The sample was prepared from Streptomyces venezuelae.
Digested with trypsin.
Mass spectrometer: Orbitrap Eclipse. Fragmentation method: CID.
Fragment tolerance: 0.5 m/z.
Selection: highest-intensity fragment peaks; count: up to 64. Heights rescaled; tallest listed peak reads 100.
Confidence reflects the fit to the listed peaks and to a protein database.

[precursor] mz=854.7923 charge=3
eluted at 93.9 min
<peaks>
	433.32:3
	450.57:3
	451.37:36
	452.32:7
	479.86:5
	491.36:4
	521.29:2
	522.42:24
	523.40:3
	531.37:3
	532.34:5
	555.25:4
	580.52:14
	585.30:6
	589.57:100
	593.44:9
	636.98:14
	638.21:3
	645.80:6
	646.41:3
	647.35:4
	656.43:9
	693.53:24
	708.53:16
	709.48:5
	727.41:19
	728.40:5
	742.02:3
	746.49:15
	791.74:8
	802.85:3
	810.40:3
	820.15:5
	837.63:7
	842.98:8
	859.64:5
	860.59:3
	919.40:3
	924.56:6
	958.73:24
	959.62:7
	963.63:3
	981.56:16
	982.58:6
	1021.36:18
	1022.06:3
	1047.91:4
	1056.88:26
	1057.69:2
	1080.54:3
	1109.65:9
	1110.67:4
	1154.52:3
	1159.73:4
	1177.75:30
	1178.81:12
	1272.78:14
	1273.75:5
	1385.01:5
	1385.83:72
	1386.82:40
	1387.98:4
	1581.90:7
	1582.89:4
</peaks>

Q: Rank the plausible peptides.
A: [TMTpro]-QVDVLVC[Trioxidation]YLPVGSEDAAK[TMTpro], strong, 90%

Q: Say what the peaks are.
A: y1 (451.37), y2 (522.42), y3 (593.44), y4 (708.53), y5 (837.63), y6 (924.56), y7 (981.56), y7++ (491.36), y8 (1080.54), y9 (1177.75), y9++ (589.57), y11++ (727.41), b1 (433.32), b2 (532.34), b3 (647.35), b4 (746.49), b5 (859.64), b7 (1109.65), b9 (1385.83), b9++ (693.53), b10++ (742.02), b11 (1581.90), b12++ (820.15), b16++ (1021.36), y7-H2O (963.63), y9-H2O (1159.73), y9-H2O++ (580.52), y10-H2O++ or b8++ (636.98), y15++ or b6 (958.73), b17++ or y17-H2O++ (1056.88), b8 or y10-H2O (1272.78), y1 isotope (452.32), y2 isotope (523.40), y4 isotope (709.48), b5 isotope (860.59), y7 isotope (982.58), b7 isotope (1110.67), y9 isotope (1178.81), b9 isotope (1386.82), b11 isotope (1582.89)

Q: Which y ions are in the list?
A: y1, y2, y3, y4, y5, y6, y7, y8, y9 and y11.

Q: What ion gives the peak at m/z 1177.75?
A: Peak at m/z 1177.75, assigned y9: the last 9 residues (PVGSEDAAK), charge 1+.

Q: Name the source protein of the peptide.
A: Inositol-3-phosphate synthase (DEJ46_19720, A0A5P2AS22), residues 126 to 143 (not unique: other genes encoding it, 3).